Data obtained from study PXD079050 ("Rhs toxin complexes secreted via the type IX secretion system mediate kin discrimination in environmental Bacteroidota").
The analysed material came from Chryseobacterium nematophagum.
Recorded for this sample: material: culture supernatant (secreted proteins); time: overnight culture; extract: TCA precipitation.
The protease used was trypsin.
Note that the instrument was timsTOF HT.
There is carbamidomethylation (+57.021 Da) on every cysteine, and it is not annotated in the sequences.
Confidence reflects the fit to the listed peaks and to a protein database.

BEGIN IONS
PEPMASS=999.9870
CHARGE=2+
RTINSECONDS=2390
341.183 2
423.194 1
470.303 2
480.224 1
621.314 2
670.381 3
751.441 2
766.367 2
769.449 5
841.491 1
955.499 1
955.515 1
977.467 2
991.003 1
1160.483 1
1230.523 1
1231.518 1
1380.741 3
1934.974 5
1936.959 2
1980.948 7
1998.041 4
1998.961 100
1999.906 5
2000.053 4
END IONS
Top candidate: EKLVEAVADYDETLM[Oxidation]EK, 90%
Elemental formula: C86H139N19O33S
Precursor mass error: +4.6 ppm
Matched intensity: 74%
Bond coverage: 6 of 16
Protein: Elongation factor G (fusA, A0A3M7LG00)
Stretches of unproven order: E1-V4, E5-A6, A8-D9, Y10-D11, E12-L14, M15-K17
Assignments: 423.194 = y3+, 766.367 = y6+, 1230.523 = y10+, 470.303 = b4+, 670.381 = b6+, 769.449 = b7+, 955.515 = b9+, 751.441 = b7-H2O+, 1998.961 = precursor+, 1231.518 = y10+ 13C